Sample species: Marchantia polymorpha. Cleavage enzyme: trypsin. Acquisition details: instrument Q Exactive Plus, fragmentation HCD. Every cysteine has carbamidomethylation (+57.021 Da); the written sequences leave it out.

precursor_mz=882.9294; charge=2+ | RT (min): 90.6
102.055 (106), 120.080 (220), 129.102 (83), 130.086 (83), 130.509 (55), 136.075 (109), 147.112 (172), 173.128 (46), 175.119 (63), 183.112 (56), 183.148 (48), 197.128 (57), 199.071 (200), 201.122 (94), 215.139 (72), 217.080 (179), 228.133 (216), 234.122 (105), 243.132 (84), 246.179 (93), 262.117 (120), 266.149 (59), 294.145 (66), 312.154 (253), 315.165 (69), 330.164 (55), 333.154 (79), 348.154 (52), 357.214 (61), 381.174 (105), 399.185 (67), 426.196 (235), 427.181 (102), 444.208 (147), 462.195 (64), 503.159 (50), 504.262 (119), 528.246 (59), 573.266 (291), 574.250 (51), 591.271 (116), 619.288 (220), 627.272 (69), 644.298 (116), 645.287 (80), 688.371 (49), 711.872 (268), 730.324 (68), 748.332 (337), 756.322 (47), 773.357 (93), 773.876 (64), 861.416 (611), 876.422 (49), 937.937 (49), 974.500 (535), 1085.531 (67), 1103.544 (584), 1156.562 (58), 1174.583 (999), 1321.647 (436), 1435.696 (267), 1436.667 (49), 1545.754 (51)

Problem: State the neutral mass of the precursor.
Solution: Evaluating 2 × (m/z − 1.00728) gives 1763.844 Da.

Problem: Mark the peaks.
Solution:
  102.055 a1
  120.080 imm. F
  129.102 y1-H2O
  130.086 y1-NH3
  147.112 y1
  173.128 SL-CO internal
  183.112 SL-H2O internal
  199.071 b2-H2O
  201.122 SL internal
  215.139 EI-CO internal
  217.080 b2
  228.133 LN internal
  234.122 NF-CO internal
  243.132 EI internal
  246.179 y2
  262.117 NF internal
  312.154 b3-H2O
  315.165 SLN internal
  330.164 b3
  333.154 NFA internal
  348.154 FAE internal
  357.214 y3-H2O
  426.196 b4-H2O
  427.181 b4-NH3
  444.208 b4
  462.195 NFAE internal
  503.159 EDEE internal
  504.262 y4
  573.266 b5-H2O
  574.250 b5-NH3
  591.271 b5
  619.288 y5
  644.298 b6-H2O
  645.287 b6-NH3
  730.324 y6-H2O
  748.332 y6
  861.416 y7
  974.500 y8
  1085.531 y9-H2O
  1103.544 y9
  1156.562 y10-H2O
  1174.583 y10
  1321.647 y11
  1435.696 y12

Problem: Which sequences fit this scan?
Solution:
* ESLNFAEILEDEEVK - 0.99

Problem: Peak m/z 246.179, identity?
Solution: Peak m/z 246.179 -> y2: the last 2 residues (VK), charge 1+.

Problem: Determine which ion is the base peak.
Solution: The peak at m/z 1174.583 comes from y10, that is, the last 10 residues (AEILEDEEVK), charge 1+.